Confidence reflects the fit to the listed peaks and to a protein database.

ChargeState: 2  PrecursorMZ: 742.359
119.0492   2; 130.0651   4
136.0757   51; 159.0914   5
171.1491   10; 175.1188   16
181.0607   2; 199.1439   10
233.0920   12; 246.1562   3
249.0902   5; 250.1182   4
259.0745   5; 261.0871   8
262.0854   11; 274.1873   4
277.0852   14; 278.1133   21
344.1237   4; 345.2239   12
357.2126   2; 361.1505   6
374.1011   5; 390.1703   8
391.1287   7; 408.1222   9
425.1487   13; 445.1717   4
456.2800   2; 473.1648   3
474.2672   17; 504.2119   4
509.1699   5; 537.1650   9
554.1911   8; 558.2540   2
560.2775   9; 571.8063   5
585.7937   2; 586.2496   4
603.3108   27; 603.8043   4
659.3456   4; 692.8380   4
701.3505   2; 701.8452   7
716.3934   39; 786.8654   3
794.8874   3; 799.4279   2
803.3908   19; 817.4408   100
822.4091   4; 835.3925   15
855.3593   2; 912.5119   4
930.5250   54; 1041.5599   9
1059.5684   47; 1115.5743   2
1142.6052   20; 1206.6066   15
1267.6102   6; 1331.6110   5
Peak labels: nothing assigned
ID: not identified

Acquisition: Enzymatic digestion was performed using trypsin. Peptides were fragmented with HCD and the spectra were recorded on Q Exactive HF.